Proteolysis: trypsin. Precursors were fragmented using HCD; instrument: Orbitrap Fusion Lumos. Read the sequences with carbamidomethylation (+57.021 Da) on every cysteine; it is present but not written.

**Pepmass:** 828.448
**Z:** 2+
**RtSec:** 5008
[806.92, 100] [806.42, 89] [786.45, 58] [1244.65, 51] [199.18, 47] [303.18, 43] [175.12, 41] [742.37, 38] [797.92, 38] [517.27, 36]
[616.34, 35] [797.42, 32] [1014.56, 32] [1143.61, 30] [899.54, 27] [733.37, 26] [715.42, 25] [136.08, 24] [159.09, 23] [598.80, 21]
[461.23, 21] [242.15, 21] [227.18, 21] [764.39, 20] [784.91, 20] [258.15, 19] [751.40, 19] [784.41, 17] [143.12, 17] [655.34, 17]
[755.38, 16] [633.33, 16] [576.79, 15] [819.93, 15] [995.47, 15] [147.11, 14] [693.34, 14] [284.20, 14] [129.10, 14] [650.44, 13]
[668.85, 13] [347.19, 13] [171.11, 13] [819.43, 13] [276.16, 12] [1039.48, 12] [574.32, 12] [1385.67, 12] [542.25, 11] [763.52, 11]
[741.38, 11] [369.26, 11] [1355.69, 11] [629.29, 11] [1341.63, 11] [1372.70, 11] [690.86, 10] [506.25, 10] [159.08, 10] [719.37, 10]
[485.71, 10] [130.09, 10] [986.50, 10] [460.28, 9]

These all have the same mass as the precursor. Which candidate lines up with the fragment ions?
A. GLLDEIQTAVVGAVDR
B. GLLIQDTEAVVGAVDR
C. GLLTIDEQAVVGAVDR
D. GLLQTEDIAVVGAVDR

It is D, GLLQTEDIAVVGAVDR. Matched b and y ions: 8 for A, 8 for B, 8 for C and 11 for D.

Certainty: 90%
What each peak is:
143.12: a2+
171.11: b2+
175.12: y1+
284.20: b3+
517.27: y5+
616.34: y6+
786.45: y8+
899.54: y9+
1014.56: y10+
1143.61: y11+
1244.65: y12+
1355.69: y13-NH3+
1372.70: y13+